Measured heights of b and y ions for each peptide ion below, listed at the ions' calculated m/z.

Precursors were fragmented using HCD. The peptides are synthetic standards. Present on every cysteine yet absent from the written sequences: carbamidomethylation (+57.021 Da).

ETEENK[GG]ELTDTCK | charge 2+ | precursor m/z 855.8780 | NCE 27
147.113	17 "y1"
231.098	12 "b2"
307.143	40 "y2"
360.140	9 "b3"
408.191	57 "y3"
489.183	8 "b4"
523.218	57 "y4"
603.226	6 "b5"
611.790	22 "y9^2"
624.266	99 "y5"
676.312	14 "y10^2"
737.350	80 "y6"
740.833	34 "y11^2"
791.357	20 "y12^2"
845.364	21 "b6"
866.392	100 "y7"
974.406	11 "b7"
1087.490	17 "b8"
1108.530	46 "y8"
1188.538	10 "b9"
1222.573	56 "y9"
1303.565	9 "b10"
1351.616	30 "y10"
1480.658	7 "y11"

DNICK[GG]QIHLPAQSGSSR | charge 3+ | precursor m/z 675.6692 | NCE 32
175.119	11 "y1"
230.077	38 "b2"
343.161	4 "b3"
395.196	10 "y8^2"
406.204	5 "y4"
451.738	3 "y9^2"
493.237	10 "y5"
520.268	5 "y10^2"
621.295	8 "y6"
640.839	3 "y12^2"
692.332	9 "y7"
761.908	9 "y13^2"
789.385	100 "y8"
841.923	27 "y14^2"
898.465	8 "y15^2"
902.469	18 "y9"
1039.528	18 "y10"
1152.612	6 "y11"

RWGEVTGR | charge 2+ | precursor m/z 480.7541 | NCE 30
175.119	85 "y1"
232.140	6 "y2"
333.188	4 "y3"
343.188	2 "b2"
432.257	28 "y4"
529.252	42 "b4"
561.299	3 "y5"
618.321	41 "y6"
628.320	34 "b5"
729.368	24 "b6"
786.389	25 "b7"
804.400	100 "y7"

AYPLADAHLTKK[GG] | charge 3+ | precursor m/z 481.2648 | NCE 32
235.108	22 "b2"
261.156	45 "y1"
370.724	19 "y5^2"
389.251	32 "y2"
406.243	33 "y6^2"
463.756	15 "y7^2"
490.298	46 "y3"
499.275	80 "y8^2"
555.817	79 "y9^2"
603.382	48 "y4"
604.343	100 "y10^2"
740.441	29 "y5"
811.478	24 "y6"
926.505	18 "y7"
997.543	44 "y8"
1110.627	11 "y9"

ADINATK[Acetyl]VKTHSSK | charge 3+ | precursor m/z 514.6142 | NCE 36
147.113	22 "y1"
187.071	37 "b2"
234.145	25 "y2"
321.177	31 "y3"
344.193	2 "y6^2"
414.198	6 "b4"
458.236	19 "y4"
478.780	16 "y8^2"
529.304	46 "y9^2"
559.283	34 "y5"
564.822	57 "y10^2"
621.844	100 "y11^2"
678.386	21 "y12^2"
687.378	45 "y6"
735.899	16 "y13^2"
786.447	45 "y7"
956.552	23 "y8"
1057.600	29 "y9"
1128.637	11 "y10"
1242.680	3 "y11"

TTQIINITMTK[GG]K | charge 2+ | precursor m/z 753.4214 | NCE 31
147.113	12 "y1"
203.103	9 "b2"
331.161	40 "b3"
389.251	17 "y2"
444.245	45 "b4"
490.298	19 "y3"
557.329	8 "b5"
621.339	19 "y4"
702.898	4 "y11^2"
722.387	64 "y5"
784.456	5 "b7"
835.471	28 "y6"
949.514	87 "y7"
1062.598	100 "y8"
1175.682	32 "y9"
1303.740	9 "y10"

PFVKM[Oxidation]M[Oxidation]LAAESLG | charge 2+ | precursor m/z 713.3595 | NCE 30
189.123	41 "y2"
245.128	64 "b2"
276.155	29 "y3"
344.197	25 "b3"
405.198	11 "y4"
440.227	12 "b7^2"
475.746	52 "b8^2"
511.264	39 "b9^2"
575.785	71 "b10^2"
619.301	100 "b11^2"
766.363	11 "b6"
879.447	27 "b7"
950.484	43 "b8"
1021.521	41 "b9"
1150.563	24 "b10"
1237.596	19 "b11"

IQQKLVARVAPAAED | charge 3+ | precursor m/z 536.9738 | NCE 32
134.045	100 "y1"
242.150	47 "b2"
263.087	16 "y2"
334.124	3 "y3"
370.208	11 "b3"
469.301	4 "b8^2"
498.303	4 "b4"
502.214	3 "y5"
518.835	3 "b9^2"
554.353	47 "b10^2"
602.880	13 "b11^2"
611.388	7 "b5"
638.398	97 "b12^2"
673.917	74 "b13^2"
710.456	2 "b6"
738.438	18 "b14^2"
937.594	1 "b8"
1036.663	2 "b9"
1107.700	12 "b10"

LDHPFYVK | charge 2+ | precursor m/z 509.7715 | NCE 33
147.113	54 "y1"
229.118	6 "b2"
246.181	18 "y2"
327.186	4 "y5^2"
366.177	50 "b3"
395.716	39 "y6^2"
409.245	19 "y3"
453.229	10 "y7^2"
463.230	3 "b4"
556.313	14 "y4"
610.298	20 "b5"
653.366	100 "y5"
773.362	26 "b6"
790.425	11 "y6"
872.430	6 "b7"
905.452	8 "y7"

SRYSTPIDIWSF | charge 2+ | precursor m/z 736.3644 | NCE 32
166.086	13 "y1"
244.140	1 "b2"
253.118	23 "y2"
346.672	4 "b6^2"
403.214	1 "b7^2"
439.198	5 "y3"
460.727	8 "b8^2"
494.236	2 "b4"
517.269	3 "b9^2"
595.283	17 "b5"
610.309	9 "b10^2"
653.825	4 "b11^2"
805.420	10 "b7"
877.445	1 "y7"
920.447	100 "b8"
1033.531	50 "b9"
1219.611	13 "b10"
1306.643	1 "b11"

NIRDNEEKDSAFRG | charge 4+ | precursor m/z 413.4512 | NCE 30
190.108	3 "y3^2"
225.627	3 "y4^2"
228.134	2 "b2"
232.140	12 "y2"
379.209	100 "y3"
390.704	12 "y7^2"
450.246	19 "y4"
455.225	10 "y8^2"
475.224	17 "y12^3"
499.262	2 "b4"
512.918	14 "y13^3"
519.746	4 "y9^2"
537.278	30 "y5"
576.768	2 "y10^2"
613.305	2 "b5"
634.281	5 "y11^2"
652.305	50 "y6"
780.400	6 "y7"

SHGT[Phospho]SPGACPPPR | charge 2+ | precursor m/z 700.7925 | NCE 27
225.098	70 "b2"
282.120	16 "b3"
369.224	13 "y3"
463.134	20 "b4"
466.277	57 "y4"
550.166	29 "b5"
626.308	13 "y5"
657.276	12 "y12^2"
851.419	100 "y8"
935.308	45 "b9"
938.451	51 "y9"
1176.487	41 "y11"

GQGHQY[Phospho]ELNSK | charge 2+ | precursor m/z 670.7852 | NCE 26
147.113	7 "y1"
186.087	4 "b2"
234.145	26 "y2"
348.188	19 "y3"
380.168	23 "b4"
461.272	6 "y4"
508.226	8 "b5"
549.734	46 "y8^2"
578.245	100 "y9^2"
597.732	8 "b10^2"
833.344	22 "y6"
880.299	19 "b7"
961.403	8 "y7"
993.383	19 "b8"
1107.426	28 "b9"

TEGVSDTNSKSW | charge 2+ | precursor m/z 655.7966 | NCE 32
205.097	18 "y1"
231.098	93 "b2"
288.119	100 "b3"
292.129	21 "y2"
387.187	11 "b4"
420.224	20 "y3"
507.256	14 "y4"
589.246	2 "b6"
605.273	3 "y11^2"
621.299	14 "y5"
722.347	19 "y6"
837.374	13 "y7"
924.406	70 "y8"
1023.474	8 "y9"
1080.496	45 "y10"
1106.496	3 "b11"